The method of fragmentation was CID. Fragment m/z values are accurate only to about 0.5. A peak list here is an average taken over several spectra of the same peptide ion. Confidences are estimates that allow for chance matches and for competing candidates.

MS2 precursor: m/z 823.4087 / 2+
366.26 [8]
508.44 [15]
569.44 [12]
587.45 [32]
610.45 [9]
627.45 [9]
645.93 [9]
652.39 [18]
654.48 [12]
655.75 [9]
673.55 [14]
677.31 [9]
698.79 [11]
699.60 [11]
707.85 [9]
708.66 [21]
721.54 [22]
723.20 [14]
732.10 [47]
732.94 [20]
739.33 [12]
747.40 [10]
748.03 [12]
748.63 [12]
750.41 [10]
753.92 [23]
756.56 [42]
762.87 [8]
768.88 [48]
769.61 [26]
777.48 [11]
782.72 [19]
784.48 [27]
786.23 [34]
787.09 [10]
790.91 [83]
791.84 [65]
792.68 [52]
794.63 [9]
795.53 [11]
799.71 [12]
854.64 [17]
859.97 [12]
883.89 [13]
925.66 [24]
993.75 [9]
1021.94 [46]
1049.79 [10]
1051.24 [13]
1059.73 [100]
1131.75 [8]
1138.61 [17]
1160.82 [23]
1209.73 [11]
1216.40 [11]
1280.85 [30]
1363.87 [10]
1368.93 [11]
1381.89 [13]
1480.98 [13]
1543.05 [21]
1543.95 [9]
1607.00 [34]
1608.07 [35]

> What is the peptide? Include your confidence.
- QDIETPGLANVAATVM(+15.99): 0.99

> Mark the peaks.
y3 (366.26) | y5 (508.44) | b5-H2O (569.44) | b5 (587.45) | y7 (721.54) | b8 (854.64) | b9 (925.66) | y11 (1059.73) | b11 (1138.61) | y12 (1160.82) | b12 (1209.73) | b13 (1280.85) | b14-H2O (1363.87) | b14 (1381.89) | b15 (1480.98)

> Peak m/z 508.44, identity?
It is y5 at m/z 508.44: the last 5 residues (AATVM), charge 1+.

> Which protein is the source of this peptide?
Probable 2,3-bisphosphoglycerate-independent phosphoglycerate mutase 2 (PGM2, Q9M9K1), residues 524 to 539.

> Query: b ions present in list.
b5, b8, b9, b11, b12, b13, b14 and b15.